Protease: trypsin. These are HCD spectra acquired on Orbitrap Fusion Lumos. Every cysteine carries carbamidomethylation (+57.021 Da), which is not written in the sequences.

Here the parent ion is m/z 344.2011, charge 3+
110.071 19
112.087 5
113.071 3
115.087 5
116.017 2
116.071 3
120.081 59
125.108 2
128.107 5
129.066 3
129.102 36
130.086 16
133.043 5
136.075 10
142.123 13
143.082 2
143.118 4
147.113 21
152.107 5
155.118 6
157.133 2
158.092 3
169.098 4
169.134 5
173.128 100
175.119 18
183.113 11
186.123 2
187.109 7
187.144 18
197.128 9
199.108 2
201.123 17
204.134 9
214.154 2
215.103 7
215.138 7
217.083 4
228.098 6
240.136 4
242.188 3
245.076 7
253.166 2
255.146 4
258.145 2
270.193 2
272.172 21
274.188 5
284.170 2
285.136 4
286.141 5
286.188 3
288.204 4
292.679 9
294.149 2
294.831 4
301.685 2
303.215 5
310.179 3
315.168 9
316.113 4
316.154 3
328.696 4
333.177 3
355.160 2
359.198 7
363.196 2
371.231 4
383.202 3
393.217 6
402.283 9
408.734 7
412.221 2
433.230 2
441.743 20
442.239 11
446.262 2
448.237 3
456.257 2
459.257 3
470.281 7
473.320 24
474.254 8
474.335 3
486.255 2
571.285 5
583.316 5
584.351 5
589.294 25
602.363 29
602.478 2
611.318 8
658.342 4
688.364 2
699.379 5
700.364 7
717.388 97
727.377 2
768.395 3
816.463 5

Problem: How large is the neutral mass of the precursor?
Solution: Result 1029.581 Da; calc: (m/z − 1.00728) × 3.

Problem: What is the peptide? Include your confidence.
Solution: LTVDEAVRK (secure)

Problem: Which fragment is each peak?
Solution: 112.087 [imm(R-NH3)], 129.102 [y1-H2O+], 130.086 [y1-NH3+], 147.113 [y1+], 187.144 [a2+], 197.128 [b2-H2O+], 215.138 [b2+], 286.188 [y2-NH3+], 292.679 [y5-H2O++], 301.685 [y5++], 303.215 [y2+], 316.113 [int(DEA)], 359.198 [y6++], 402.283 [y3+], 408.734 [y7++], 456.257 [int(EAVR)], 459.257 [y8++], 473.320 [y4+], 584.351 [y5-H2O+], 602.363 [y5+], 699.379 [y6-H2O+], 700.364 [y6-NH3+], 717.388 [y6+], 816.463 [y7+]

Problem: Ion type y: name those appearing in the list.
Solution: y1, y2, y3, y4, y5, y6, y7 and y8.

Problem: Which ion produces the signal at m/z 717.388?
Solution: At m/z 717.388 the ion is y6+, which denotes the last 6 residues (DEAVRK), charge 1+.

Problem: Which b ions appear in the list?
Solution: b2.

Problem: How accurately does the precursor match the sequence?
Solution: The m/z should be 344.2012 in theory, so the error is -0.4 ppm.